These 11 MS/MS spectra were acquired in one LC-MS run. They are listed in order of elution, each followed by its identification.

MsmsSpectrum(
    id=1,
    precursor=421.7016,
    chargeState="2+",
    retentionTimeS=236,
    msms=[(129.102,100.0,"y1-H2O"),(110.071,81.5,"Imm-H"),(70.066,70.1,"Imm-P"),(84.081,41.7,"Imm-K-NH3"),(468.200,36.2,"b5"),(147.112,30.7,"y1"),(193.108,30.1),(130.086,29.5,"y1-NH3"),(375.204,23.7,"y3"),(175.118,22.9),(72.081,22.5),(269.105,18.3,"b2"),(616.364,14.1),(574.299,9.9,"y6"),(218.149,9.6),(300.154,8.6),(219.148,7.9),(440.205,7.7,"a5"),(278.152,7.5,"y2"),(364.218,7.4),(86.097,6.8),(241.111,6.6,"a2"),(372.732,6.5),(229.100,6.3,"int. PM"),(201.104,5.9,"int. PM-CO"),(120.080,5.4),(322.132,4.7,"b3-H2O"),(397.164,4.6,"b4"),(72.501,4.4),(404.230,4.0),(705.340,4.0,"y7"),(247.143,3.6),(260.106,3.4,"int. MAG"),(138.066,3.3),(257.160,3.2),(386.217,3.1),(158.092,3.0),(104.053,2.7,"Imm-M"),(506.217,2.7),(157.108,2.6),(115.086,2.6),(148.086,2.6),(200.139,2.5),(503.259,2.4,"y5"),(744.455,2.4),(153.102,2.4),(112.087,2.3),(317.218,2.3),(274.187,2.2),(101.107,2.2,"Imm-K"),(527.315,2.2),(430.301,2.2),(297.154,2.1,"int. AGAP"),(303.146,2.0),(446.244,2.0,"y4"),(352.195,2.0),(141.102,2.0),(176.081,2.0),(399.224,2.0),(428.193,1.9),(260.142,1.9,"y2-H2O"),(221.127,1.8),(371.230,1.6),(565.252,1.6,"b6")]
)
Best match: HMAGAPMK (confidence 0.99)
Calculated mass: 841.3939 Da | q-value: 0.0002 | Protein's organism: Nitrospira moscoviensis | Stretches of unproven order: none
Likely co-fragmented peptide: VKGELVAK, 2+, precursor 422.27. Ions: y2 218.149, y3 317.218, y4 430.301, b5 527.315, y6 616.364, y7 744.455

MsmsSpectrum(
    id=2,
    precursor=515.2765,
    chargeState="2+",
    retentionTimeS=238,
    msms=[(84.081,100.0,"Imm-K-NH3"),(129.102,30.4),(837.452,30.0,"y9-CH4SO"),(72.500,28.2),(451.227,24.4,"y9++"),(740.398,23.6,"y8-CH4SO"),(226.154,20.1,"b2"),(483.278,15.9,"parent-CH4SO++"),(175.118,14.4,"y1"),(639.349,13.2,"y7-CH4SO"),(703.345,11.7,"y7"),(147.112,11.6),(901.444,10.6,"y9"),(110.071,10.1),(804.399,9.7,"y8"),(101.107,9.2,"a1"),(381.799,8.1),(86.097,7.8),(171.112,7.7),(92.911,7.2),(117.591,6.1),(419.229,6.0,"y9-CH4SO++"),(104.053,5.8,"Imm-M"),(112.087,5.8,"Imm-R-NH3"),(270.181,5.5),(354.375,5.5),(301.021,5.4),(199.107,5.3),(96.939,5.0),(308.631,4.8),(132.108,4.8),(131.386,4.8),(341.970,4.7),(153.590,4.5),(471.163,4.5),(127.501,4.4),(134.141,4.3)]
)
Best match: KPTGPM[+15.9949]AGVR (confidence 0.90)
Calculated mass: 1028.5437 Da | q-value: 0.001 | Protein's organism: Nitrospira moscoviensis | Stretches of unproven order: G4-V9

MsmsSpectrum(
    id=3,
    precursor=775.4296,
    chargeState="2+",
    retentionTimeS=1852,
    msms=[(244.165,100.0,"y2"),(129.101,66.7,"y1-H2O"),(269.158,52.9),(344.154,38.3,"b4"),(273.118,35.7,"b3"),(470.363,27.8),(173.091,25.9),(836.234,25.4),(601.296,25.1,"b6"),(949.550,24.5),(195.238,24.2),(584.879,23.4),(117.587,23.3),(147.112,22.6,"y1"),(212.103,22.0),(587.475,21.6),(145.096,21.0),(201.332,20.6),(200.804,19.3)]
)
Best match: SGQAKEPVEPAVLPK (confidence 0.90)
Calculated mass: 1548.8512 Da | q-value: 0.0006 | Protein's organism: Nitrospira moscoviensis | Stretches of unproven order: S1-Q3, K5-E6, P7-L13

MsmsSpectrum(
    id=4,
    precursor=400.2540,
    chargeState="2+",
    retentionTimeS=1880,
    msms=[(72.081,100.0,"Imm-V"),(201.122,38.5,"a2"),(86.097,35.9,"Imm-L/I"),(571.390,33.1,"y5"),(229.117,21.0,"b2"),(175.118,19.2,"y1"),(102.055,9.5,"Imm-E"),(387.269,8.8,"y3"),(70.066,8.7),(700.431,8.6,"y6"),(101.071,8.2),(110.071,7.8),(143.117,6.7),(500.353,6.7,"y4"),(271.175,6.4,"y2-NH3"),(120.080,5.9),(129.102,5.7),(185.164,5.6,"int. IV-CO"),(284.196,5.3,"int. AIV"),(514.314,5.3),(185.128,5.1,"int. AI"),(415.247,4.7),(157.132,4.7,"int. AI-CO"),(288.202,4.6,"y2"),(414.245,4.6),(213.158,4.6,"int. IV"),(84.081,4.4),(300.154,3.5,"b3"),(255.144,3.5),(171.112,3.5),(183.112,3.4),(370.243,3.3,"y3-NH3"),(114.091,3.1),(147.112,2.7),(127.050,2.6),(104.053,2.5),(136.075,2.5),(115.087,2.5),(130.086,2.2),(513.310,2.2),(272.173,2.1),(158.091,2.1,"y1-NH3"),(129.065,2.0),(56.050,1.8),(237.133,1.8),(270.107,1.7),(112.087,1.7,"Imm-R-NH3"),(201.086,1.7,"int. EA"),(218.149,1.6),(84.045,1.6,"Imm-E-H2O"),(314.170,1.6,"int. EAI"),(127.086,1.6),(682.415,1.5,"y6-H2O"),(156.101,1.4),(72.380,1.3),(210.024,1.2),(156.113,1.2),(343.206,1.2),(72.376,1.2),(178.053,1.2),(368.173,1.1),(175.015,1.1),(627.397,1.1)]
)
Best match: VEAIVLR (confidence 0.99)
Calculated mass: 798.4963 Da | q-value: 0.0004 | Protein's organism: Nitrospira moscoviensis | Stretches of unproven order: none

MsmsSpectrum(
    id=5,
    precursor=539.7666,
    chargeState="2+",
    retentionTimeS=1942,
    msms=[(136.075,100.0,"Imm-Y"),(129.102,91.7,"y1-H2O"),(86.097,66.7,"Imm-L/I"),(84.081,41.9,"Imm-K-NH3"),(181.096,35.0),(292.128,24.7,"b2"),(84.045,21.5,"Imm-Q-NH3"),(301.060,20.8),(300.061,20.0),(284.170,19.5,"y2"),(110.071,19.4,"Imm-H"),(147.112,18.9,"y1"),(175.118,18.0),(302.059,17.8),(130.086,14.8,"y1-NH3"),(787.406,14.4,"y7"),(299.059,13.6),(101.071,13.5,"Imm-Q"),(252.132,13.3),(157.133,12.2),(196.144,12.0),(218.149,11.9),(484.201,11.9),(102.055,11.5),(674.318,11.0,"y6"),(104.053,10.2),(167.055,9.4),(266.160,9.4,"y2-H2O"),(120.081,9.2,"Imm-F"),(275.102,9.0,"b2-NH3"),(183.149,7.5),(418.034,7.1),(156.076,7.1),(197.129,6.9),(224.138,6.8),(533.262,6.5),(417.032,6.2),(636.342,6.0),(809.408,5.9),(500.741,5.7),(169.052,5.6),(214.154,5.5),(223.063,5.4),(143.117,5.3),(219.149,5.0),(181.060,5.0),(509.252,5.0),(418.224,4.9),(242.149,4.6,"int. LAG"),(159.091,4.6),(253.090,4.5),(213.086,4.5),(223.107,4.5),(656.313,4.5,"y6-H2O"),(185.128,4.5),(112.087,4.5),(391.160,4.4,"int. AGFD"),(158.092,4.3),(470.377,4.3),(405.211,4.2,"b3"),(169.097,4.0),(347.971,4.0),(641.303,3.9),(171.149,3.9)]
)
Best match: YQLAGFDHK (confidence 0.99)
Calculated mass: 1077.5243 Da | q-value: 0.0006 | Protein's organism: Nitrospira moscoviensis | Stretches of unproven order: Y1-Q2, A4-D7

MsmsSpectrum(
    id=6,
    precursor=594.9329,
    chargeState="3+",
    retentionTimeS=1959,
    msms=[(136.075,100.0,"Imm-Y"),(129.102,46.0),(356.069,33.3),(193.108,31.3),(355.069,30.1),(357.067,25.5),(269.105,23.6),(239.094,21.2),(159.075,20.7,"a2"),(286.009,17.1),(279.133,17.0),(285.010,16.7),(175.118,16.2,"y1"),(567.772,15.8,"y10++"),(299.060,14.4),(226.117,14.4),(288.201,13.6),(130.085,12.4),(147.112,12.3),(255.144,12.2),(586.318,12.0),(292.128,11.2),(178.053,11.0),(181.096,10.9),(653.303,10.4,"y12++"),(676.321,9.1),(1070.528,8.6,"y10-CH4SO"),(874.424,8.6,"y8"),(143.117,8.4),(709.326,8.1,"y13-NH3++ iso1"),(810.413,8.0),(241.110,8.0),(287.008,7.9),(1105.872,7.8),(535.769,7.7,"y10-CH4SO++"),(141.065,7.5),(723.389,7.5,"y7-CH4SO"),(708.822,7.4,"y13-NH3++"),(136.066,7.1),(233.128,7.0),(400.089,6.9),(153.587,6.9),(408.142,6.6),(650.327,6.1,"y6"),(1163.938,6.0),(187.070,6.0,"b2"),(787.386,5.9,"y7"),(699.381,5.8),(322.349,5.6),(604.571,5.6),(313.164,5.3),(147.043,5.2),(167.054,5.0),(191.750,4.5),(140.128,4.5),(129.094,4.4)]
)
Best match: DAYQGNPYSHASVM[+15.9949]AR (confidence 0.90)
Calculated mass: 1781.7791 Da | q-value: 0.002 | Protein's organism: Nitrospira moscoviensis | Stretches of unproven order: D1-A2, Y3-Q4, G5-N6, P7-Y8, A11-A15

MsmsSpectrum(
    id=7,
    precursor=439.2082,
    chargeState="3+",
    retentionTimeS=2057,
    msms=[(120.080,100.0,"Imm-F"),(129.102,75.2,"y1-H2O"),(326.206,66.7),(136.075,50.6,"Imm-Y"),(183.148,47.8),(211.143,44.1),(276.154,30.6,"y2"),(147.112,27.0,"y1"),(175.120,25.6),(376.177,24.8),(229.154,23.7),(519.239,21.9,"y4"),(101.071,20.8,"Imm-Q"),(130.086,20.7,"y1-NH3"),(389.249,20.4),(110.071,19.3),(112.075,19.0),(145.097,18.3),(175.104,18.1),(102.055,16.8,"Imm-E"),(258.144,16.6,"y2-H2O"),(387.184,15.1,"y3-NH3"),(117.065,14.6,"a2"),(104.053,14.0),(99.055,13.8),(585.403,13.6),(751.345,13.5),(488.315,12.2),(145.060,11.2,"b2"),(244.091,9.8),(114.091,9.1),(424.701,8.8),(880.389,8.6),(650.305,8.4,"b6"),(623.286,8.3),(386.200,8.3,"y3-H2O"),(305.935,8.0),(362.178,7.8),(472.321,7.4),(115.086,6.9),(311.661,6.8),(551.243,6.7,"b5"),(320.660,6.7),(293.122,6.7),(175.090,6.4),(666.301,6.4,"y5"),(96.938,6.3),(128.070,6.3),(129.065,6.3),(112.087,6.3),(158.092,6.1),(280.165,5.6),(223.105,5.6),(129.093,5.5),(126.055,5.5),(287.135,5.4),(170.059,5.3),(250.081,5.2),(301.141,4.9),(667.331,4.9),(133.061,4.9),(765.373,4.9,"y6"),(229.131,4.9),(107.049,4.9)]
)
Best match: GSYKDVFDQEK (confidence 0.99)
Calculated mass: 1314.6092 Da | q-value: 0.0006 | Protein's organism: Nitrospira moscoviensis | Stretches of unproven order: G1-S2, Y3-D5, D8-Q9
Likely co-fragmented peptide: RVDHDQPLSSEVLTR, 4+, precursor 438.73. Ions: y1 175.120, y3 389.249, y4 488.315, b5 623.286, b6 751.345

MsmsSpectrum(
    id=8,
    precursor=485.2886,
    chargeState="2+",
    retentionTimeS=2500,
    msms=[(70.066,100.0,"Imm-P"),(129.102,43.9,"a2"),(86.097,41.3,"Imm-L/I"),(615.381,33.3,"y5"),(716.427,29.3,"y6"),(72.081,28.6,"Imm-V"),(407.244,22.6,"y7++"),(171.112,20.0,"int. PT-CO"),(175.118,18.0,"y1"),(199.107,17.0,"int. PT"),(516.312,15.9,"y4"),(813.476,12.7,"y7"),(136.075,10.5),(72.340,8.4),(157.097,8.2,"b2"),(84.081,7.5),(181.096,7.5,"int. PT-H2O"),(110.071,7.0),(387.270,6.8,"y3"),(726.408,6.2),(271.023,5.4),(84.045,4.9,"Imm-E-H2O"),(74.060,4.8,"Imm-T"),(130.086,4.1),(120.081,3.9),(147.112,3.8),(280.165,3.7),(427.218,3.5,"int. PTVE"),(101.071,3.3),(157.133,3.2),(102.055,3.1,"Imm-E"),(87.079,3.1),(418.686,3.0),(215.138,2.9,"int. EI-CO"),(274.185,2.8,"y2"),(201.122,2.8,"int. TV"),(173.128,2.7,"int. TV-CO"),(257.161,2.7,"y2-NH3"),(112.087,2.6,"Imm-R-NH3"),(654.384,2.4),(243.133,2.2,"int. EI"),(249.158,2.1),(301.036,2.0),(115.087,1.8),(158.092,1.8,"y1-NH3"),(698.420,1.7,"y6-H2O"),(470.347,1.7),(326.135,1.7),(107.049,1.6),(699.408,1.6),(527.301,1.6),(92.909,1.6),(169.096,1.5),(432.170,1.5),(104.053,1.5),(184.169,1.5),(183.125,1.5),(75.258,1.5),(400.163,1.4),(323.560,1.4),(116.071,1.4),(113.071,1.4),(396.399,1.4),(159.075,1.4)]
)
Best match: GVPTVEIVR (confidence 0.99)
Calculated mass: 968.5655 Da | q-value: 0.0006 | Protein's organism: Nitrospira moscoviensis | Stretches of unproven order: G1-V2

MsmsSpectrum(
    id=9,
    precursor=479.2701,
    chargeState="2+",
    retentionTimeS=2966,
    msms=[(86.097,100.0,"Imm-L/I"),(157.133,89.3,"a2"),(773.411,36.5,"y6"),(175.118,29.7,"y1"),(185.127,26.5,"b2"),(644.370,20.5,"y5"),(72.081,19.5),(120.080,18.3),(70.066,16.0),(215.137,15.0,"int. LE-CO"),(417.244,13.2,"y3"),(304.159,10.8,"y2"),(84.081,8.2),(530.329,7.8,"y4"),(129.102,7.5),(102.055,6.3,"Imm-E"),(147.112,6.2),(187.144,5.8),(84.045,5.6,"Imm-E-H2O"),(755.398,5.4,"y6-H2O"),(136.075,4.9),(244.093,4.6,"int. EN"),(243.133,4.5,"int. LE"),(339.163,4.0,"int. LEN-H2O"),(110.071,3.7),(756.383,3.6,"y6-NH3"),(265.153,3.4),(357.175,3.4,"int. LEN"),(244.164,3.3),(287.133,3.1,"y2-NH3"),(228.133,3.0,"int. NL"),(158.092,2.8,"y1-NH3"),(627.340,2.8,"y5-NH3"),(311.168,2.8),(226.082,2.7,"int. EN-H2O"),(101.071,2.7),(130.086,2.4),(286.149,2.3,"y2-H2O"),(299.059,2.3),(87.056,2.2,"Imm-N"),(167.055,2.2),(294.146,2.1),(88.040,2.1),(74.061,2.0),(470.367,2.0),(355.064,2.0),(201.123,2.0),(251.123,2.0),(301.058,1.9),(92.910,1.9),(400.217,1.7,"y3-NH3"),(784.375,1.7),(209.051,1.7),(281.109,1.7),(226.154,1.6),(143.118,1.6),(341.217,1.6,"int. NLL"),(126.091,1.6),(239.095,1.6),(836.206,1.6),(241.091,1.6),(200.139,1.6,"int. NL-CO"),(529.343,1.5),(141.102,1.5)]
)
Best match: ALENLLER (confidence 0.99)
Calculated mass: 956.5291 Da | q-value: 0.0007 | Protein's organism: Nitrospira moscoviensis | Stretches of unproven order: A1-L2

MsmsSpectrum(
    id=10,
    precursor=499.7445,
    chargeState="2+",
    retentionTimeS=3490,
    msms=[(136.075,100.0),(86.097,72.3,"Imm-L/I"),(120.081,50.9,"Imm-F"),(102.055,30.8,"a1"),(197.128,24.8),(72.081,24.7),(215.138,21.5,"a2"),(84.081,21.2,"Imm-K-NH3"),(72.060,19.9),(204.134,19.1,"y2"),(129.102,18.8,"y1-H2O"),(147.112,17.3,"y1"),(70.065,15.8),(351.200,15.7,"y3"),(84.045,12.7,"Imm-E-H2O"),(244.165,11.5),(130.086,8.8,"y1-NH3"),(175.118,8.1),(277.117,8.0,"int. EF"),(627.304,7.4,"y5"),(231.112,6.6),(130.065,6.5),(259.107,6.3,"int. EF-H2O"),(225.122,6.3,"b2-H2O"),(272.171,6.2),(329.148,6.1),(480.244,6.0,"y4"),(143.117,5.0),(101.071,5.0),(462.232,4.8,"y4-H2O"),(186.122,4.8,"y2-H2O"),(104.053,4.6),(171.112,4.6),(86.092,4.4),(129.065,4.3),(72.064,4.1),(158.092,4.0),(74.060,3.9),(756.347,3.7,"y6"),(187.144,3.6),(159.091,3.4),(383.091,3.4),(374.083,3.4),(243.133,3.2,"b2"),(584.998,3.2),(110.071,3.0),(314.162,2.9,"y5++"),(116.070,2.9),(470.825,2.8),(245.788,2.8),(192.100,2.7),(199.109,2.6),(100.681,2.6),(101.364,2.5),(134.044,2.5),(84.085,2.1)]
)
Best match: ELEFEFGK (confidence 0.99)
Calculated mass: 997.4757 Da | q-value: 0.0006 | Protein's organism: Nitrospira moscoviensis | Stretches of unproven order: E1-L2

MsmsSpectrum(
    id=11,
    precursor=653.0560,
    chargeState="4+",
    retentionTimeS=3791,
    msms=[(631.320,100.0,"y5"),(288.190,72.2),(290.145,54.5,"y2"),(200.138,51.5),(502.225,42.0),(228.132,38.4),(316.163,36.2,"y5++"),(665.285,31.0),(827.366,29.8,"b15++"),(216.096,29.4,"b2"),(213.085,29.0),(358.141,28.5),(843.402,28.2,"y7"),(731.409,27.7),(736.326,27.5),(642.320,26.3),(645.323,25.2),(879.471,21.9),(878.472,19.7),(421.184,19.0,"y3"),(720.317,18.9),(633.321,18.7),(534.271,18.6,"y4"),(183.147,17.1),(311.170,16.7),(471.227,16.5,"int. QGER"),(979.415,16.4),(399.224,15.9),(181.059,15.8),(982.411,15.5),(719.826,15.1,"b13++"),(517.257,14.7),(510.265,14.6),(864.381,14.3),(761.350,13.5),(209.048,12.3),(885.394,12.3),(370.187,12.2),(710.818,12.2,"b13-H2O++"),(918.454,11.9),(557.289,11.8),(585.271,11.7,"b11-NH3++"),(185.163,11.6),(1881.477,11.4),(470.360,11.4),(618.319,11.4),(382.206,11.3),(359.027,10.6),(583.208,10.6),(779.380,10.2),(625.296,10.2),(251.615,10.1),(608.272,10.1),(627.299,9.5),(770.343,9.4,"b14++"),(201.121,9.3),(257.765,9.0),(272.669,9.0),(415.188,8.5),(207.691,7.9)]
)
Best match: SQGERLPDATMDHTNIPDPIMDR (confidence 0.90)
Calculated mass: 2608.2010 Da | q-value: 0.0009 | Protein's organism: Nitrospira moscoviensis | Stretches of unproven order: S1-Q2, G3-H13, P17-D18, D22-R23

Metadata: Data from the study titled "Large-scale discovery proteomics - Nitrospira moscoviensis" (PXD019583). The sample is from Nitrospira moscoviensis. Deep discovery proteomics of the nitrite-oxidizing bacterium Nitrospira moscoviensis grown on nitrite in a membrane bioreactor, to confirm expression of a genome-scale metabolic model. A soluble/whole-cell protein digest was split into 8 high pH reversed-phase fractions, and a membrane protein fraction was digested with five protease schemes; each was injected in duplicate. Peptides were produced with trypsin as the protease. Instrument for these spectra: Q Exactive.